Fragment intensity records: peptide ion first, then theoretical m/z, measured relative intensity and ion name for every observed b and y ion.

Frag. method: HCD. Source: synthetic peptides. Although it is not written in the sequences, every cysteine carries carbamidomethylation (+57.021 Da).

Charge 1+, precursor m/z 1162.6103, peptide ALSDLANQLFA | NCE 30
185.128/90 "b2+"
237.123/50 "y2+"
387.187/160 "b4+"
478.266/70 "y4+"
500.271/180 "b5+"
571.309/549 "b6+"
685.352/370 "b7+"
813.410/999 "b8+"
891.457/70 "y8+"
926.494/360 "b9+"

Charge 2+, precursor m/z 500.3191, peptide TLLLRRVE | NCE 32
148.060/133 "y1+"
215.139/999 "b2+"
247.129/44 "y2+"
328.223/200 "b3+"
336.711/44 "y5++"
377.258/799 "b6++"
393.253/178 "y6++"
403.230/200 "y3+"
426.793/178 "b7++"
449.795/178 "y7++"
672.415/67 "y5+"
785.499/111 "y6+"

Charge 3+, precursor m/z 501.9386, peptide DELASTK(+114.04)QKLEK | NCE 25
147.113/20 "y1+"
245.077/360 "b2+"
276.155/10 "y2+"
358.161/70 "b3+"
389.239/10 "y3+"
429.198/20 "b4+"
444.269/10 "y6++"
494.793/50 "y7++"
538.309/270 "y8++"
573.828/739 "y9++"
630.370/999 "y10++"
645.393/10 "y5+"
694.891/20 "y11++"
1075.611/10 "y8+"

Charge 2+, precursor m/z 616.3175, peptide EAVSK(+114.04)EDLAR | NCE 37
175.119/160 "y1+"
201.087/370 "b2+"
246.156/100 "y2+"
300.155/30 "b3+"
359.240/320 "y3+"
423.227/60 "y6++"
466.743/110 "y7++"
474.267/280 "y4+"
516.278/20 "y8++"
603.310/609 "y5+"
758.368/20 "b6+"
845.448/280 "y6+"
932.480/999 "y7+"
1031.548/220 "y8+"
1102.585/20 "y9+"

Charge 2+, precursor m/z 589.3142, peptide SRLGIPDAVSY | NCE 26
182.081/260 "y1+"
269.113/849 "y2+"
368.182/30 "y3+"
370.208/10 "b7++"
405.727/220 "b8++"
455.261/180 "b9++"
498.777/220 "b10++"
527.330/370 "b5+"
651.298/150 "y6+"
739.410/100 "b7+"
810.447/480 "b8+"
909.515/999 "b9+"
996.547/180 "b10+"